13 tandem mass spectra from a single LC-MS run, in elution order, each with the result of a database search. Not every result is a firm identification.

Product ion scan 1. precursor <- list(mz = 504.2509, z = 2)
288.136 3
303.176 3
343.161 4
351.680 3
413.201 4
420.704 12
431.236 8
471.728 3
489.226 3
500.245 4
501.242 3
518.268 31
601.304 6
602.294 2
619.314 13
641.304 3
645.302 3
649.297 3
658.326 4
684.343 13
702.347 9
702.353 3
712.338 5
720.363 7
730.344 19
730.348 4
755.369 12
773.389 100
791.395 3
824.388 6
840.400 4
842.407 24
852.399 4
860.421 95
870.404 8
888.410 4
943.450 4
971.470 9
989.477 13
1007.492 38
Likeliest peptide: FSAT(-h2o)TSQQR, probability 0.75 / FS(-h2o)ATTSQQR, probability 0.05
The doubt is over which residue is modified.
Fragment annotation, taking the likeliest candidate:
ion	m/z
y2+	303.18
y3+	431.24
y4+	518.27
y5+	619.31
y6+	702.35
y6++	351.68
y7+	773.39
y8+	860.42
y4-NH3+	501.24
y5-H2O+	601.30
y5-NH3+	602.29
y6-H2O+	684.34
y8-H2O+	842.41
b3-H2O+	288.14
precursor+	1007.49
int(SAT(-h2o)T)	343.16

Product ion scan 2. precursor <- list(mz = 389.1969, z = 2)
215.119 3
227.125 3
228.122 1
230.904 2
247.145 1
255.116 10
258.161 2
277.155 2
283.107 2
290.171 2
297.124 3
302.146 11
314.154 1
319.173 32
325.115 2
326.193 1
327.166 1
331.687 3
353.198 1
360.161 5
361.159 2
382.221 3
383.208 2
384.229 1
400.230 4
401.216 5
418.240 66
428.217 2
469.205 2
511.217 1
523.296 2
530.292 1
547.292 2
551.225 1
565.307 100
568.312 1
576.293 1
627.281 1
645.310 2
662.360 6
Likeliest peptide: DPFVSGR, probability 0.95
Theoretical neutral mass: 776.3817 Da
Cleavages seen: 4 of 6
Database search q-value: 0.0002
Order taken from the database: S5-R7
Fragment annotation:
ion	m/z
y3+	319.17
y4+	418.24
y5+	565.31
y6+	662.36
y6++	331.69
b3+	360.16
y3-NH3+	302.15
y4-H2O+	400.23
y4-NH3+	401.22
y5-H2O+	547.29
int(FV)	247.15

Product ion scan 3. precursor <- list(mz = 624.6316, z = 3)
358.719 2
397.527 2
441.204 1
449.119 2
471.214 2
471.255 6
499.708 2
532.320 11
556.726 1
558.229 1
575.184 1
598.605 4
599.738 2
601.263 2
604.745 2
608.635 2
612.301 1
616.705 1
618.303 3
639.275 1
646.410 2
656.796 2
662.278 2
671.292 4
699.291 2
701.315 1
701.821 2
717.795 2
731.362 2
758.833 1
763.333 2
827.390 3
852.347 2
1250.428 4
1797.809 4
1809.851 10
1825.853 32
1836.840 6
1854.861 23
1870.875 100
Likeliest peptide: KLNDPSGDFDNLGATKR, carrying an aluminium ion in place of three protons (+23.958 Da) at an undetermined site, probability 0.40
Fragment annotation:
ion	m/z
y5+	532.32
y13++	701.32
y14++	758.83
b4+	471.26
b9++	499.71
b13++	699.29
b12-NH3++	662.28
y13++ M+1	701.82

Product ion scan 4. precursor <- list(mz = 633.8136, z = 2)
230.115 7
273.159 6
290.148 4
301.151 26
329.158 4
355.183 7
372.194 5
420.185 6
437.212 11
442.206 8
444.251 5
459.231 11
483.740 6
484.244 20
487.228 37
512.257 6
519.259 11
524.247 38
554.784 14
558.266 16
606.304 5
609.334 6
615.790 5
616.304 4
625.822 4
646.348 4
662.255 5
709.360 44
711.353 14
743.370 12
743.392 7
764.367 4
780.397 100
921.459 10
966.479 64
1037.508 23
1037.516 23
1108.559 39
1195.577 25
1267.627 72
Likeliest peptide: ASAAWAK(cam)SFDR, probability 0.90
Theoretical neutral mass: 1265.6153 Da
Cleavages seen: 9 of 10
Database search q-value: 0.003
Order taken from the database: D10-R11
Fragment annotation:
ion	m/z
y2+	290.15
y3+	437.21
y4+	524.25
y5+	709.36
y5++	355.18
y6+	780.40
y7+	966.48
y7++	483.74
y8+	1037.52
y8++	519.26
y9+	1108.56
y9++	554.78
y10+	1195.58
b3+	230.12
b4+	301.15
b5+	487.23
b6+	558.27
b7+	743.39
b7++	372.19
y3-NH3+	420.19
a5+	459.23
int(AAW)	329.16

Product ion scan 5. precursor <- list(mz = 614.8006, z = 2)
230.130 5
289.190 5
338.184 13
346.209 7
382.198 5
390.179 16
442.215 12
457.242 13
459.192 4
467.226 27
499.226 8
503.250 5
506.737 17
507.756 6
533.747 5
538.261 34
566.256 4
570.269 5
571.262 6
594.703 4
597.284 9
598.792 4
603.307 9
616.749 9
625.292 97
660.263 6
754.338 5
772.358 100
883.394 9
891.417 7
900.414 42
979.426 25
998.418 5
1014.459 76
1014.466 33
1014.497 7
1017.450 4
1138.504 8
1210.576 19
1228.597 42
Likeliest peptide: TLNQFSAEYR, probability 0.99
Theoretical neutral mass: 1227.5884 Da
Cleavages seen: 7 of 9
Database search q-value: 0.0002
Order taken from the database: T1-L2, Y9-R10
Fragment annotation:
ion	m/z
y2+	338.18
y3+	467.23
y4+	538.26
y5+	625.29
y6+	772.36
y7+	900.41
y8+	1014.47
b4+	457.24
b8+	891.42
y6-H2O+	754.34
y7-NH3+	883.39
y8-NH3++	499.23
precursor+	1228.60
int(NQF)	390.18

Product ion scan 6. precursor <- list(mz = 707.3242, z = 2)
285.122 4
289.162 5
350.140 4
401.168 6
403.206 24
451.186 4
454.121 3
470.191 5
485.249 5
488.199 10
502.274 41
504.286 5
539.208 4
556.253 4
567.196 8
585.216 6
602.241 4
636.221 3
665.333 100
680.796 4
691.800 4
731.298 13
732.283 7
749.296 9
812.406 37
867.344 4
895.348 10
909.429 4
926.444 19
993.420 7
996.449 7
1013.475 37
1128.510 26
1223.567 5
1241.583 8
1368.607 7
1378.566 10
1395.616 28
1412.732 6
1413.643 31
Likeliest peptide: GDLDSNFYVNNR, probability 0.99
Theoretical neutral mass: 1412.6321 Da
Cleavages seen: 9 of 11
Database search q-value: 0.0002
Order taken from the database: G1-D2, N11-R12
Fragment annotation:
ion	m/z
y2+	289.16
y3+	403.21
y4+	502.27
y5+	665.33
y6+	812.41
y7+	926.44
y8+	1013.48
y9+	1128.51
y10+	1241.58
b4+	401.17
b5+	488.20
b6+	602.24
y4-NH3+	485.25
y7-NH3+	909.43
y8-NH3+	996.45
y10-H2O+	1223.57
b5-H2O+	470.19
b6-NH3+	585.22
b7-H2O+	731.30
b7-NH3+	732.28
b8-NH3+	895.35
b9-H2O+	993.42
precursor+	1413.64

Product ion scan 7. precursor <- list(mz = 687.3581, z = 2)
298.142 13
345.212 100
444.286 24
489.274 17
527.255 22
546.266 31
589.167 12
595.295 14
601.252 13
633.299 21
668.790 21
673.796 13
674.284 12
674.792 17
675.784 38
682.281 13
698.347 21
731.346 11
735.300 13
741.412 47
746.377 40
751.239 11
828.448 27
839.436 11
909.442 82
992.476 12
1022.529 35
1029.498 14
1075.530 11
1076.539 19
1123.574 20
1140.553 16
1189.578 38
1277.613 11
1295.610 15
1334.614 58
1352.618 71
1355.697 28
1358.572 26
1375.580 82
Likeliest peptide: ALGGGW(kyn)SPEAVPTK, probability 0.40
Fragment annotation:
ion	m/z
y3+	345.21
y4+	444.29
y7+	741.41
y8+	828.45
y10+	1075.53
y12+	1189.58
y12++	595.30
b6+	546.27
b7+	633.30
b11+	1029.50
int(PEA)	298.14

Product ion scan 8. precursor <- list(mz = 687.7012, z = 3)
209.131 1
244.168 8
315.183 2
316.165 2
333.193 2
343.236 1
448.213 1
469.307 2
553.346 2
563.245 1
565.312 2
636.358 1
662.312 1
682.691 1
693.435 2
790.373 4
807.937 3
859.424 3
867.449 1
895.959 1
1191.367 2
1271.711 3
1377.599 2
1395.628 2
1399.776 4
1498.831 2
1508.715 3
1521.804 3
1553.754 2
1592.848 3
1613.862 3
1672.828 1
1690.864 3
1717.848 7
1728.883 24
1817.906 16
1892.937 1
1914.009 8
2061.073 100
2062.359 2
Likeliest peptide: FK(cam)DDVQYGDNRLPIVPK, probability 0.90
Theoretical neutral mass: 2060.0691 Da
Cleavages seen: 10 of 16
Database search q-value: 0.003
Order taken from the database: Y7-R11, P13-I14, P16-K17
Fragment annotation:
ion	m/z
y2+	244.17
y3+	343.24
y11+	1271.71
y11++	636.36
y12+	1399.78
y13+	1498.83
y14+	1613.86
y15+	1728.88
y16+	1914.01
b2+	333.19
b3+	448.21
b4+	563.25
b5+	662.31
b6+	790.37
b11+	1395.63
b12+	1508.72
b15+	1817.91
b2-H2O+	315.18
b2-NH3+	316.17
b11-H2O+	1377.60
precursor+	2061.07

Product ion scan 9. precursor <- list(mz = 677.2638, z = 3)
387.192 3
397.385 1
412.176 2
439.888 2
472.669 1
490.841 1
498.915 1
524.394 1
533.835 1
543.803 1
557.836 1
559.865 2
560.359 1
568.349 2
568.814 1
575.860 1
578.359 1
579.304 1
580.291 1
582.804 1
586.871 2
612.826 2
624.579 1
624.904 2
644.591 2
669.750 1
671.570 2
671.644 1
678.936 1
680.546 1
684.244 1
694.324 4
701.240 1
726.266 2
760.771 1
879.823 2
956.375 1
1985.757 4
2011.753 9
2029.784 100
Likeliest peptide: TGLDFEGADNDYNNYGAR + a calcium ion in place of two protons (+37.947 Da) (site open), probability 0.40
Fragment annotation:
ion	m/z
y5+	580.29
y6+	694.32
y12++	684.24
y15++	879.82
y16+++	624.58
b4+	387.19
y17-NH3++	956.38
precursor+	2029.78

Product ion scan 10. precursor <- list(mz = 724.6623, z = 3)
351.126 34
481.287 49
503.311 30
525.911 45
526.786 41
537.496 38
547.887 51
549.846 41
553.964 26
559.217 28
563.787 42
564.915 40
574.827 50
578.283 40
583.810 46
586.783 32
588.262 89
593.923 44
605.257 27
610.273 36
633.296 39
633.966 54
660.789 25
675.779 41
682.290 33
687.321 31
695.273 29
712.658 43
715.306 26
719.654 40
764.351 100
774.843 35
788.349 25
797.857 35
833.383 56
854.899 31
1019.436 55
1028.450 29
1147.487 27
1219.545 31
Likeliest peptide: KGDDAQAFEGQAW(kyn)WGTDASK, probability 0.40
Fragment annotation:
ion	m/z
y6+	578.28
y7+	764.35
b8+	833.38
b10+	1019.44
b11+	1147.49
b14++	797.86

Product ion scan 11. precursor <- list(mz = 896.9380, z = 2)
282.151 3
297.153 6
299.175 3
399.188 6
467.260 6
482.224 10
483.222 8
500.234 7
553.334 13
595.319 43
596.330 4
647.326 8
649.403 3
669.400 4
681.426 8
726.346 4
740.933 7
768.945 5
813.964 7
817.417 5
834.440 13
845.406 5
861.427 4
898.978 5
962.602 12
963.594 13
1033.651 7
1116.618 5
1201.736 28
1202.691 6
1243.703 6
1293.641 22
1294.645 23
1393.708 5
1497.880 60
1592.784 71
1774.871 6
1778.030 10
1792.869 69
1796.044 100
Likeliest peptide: AEPTTPFTSSLSAEAGAR, probability 0.85
Theoretical neutral mass: 1791.8639 Da
Cleavages seen: 4 of 17
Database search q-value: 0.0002
Order taken from the database: A1-E2, P3-T4, P6-T8, S9-R18
Fragment annotation:
ion	m/z
y13+	1293.64
y13++	647.33
y16+	1592.78
b4+	399.19
b5+	500.23
b8+	845.41
b5-H2O+	482.22
b7-H2O+	726.35
precursor+	1792.87
y13+ M+1	1294.65

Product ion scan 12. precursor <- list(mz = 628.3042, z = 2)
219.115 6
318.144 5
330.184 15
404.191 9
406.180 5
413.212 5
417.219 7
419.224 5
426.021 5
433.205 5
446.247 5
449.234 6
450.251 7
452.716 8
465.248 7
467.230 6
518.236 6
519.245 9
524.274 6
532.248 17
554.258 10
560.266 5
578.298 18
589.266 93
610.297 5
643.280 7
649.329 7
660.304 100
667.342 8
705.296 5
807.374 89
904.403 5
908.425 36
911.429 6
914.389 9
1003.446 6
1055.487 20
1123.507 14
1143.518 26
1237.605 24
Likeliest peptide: LSFTFAGN(deam)NQR, probability 0.85 / LSFTFAGNNQ(deam)R, probability 0.10
The doubt is over which residue is modified.
Theoretical neutral mass: 1254.5993 Da
Cleavages seen: 7 of 10
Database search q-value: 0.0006
Order taken from the database: L1-S2, N9-R11
Fragment annotation, taking the likeliest candidate:
ion	m/z
y3+	417.22
y4+	532.25
y5+	589.27
y6+	660.30
y7+	807.37
y7++	404.19
y8+	908.43
y9+	1055.49
b4+	449.23
b6+	667.34
y6-NH3+	643.28
y9-H2O++	519.25
b3-H2O+	330.18
b5-H2O+	578.30
b6-H2O+	649.33
int(FTFA)	467.23

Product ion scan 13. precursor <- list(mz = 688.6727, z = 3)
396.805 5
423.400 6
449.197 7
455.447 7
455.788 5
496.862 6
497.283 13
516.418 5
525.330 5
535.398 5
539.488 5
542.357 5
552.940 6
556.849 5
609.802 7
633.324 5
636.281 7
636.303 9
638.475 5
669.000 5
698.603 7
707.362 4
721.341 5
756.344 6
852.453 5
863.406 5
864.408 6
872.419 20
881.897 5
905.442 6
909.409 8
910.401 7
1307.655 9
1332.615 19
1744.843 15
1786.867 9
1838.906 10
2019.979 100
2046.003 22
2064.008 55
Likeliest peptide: none found

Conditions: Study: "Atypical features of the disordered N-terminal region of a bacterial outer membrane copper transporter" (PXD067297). The sample was taken from Caulobacter vibrioides NA1000. Conditions of this sample: strain: NA1000; medium: PYE. The digesting enzyme was trypsin. Spectra from timsTOF Pro.